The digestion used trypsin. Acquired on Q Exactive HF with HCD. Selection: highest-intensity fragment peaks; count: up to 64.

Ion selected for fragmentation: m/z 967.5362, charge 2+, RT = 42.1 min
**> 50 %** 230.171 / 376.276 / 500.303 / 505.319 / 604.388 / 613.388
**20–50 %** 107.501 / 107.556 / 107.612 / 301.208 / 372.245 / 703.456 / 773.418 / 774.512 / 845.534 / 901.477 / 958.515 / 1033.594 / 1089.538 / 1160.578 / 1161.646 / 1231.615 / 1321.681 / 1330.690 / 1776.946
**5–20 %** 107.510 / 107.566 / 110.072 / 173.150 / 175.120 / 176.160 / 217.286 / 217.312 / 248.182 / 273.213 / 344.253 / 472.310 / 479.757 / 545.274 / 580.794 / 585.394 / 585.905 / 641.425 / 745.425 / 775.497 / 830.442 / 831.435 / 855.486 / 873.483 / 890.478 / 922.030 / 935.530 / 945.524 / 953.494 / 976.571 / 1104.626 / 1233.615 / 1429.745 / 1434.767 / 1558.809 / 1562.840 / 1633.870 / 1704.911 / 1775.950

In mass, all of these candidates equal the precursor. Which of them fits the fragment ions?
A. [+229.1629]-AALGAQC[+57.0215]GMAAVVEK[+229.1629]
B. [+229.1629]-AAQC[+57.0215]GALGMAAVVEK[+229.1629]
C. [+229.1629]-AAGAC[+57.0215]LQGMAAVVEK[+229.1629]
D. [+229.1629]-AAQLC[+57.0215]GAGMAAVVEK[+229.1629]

Candidate D.

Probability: 99%
Fragment ions:
* 230.171 = cleaved tag
* 273.213 = a1+
* 301.208 = b1+
* 344.253 = a2+
* 372.245 = b2+
* 376.276 = y1+
* 472.310 = a3+
* 500.303 = b3+
* 505.319 = y2+
* 585.394 = a4+
* 604.388 = y3+
* 613.388 = b4+
* 703.456 = y4+
* 745.425 = a5+
* 773.418 = b5+
* 830.442 = b6+
* 845.534 = y6+
* 873.483 = a7+
* 901.477 = b7+
* 976.571 = y7+
* 1033.594 = y8+
* 1089.538 = b9+
* 1104.626 = y9+
* 1160.578 = b10+
* 1161.646 = y10+
* 1231.615 = b11+
* 1321.681 = y11+
* 1330.690 = b12+
* 1429.745 = b13+
* 1434.767 = y12+
* 1562.840 = y13+
* 1633.870 = y14+